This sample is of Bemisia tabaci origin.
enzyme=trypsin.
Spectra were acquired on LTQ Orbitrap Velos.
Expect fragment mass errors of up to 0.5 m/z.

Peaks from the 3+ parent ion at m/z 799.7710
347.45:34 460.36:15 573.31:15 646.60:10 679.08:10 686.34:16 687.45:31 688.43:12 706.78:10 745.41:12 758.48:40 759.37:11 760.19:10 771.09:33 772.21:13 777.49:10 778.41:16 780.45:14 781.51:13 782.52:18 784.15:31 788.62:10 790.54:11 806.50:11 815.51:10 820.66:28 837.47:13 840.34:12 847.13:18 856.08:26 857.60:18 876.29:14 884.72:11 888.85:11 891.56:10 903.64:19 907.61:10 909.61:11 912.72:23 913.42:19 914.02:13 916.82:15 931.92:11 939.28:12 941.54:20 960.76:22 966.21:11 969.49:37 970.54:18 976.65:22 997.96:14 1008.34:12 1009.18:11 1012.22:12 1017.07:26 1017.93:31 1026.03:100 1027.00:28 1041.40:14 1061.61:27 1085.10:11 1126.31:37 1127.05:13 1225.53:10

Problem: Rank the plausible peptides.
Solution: RSTVEQAVGLIEEQVANLIAEK, 99%

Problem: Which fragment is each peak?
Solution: y3 at 347.45 | y4 at 460.36 | y6 at 687.45 | y7 at 758.48 | y8 at 857.60 | y12++ at 679.08 | b14++ at 771.09 | b15++ at 820.66 | b16++ at 856.08 | b18++ at 969.49 | b19++ at 1026.03 | b20++ at 1061.61 | b21++ at 1126.31 | b18-H2O++ at 960.76 | b5 or y5 at 573.31 | y17++ or b17++ at 913.42 | y6 iso1 at 688.43 | y7 iso1 at 759.37

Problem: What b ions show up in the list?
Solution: b14, b15, b16, b18, b19, b20 and b21.

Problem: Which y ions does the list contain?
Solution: y3, y4, y6, y7, y8 and y12.

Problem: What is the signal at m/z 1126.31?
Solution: Ion b21++ is the peak at m/z 1126.31: the first 21 residues (RSTVEQAVGLIEEQVANLIAE), charge 2+.

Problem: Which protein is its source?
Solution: K Homology domain-containing protein (BEMITA_LOCUS978, A0A9P0EW62), residues 987 to 1008.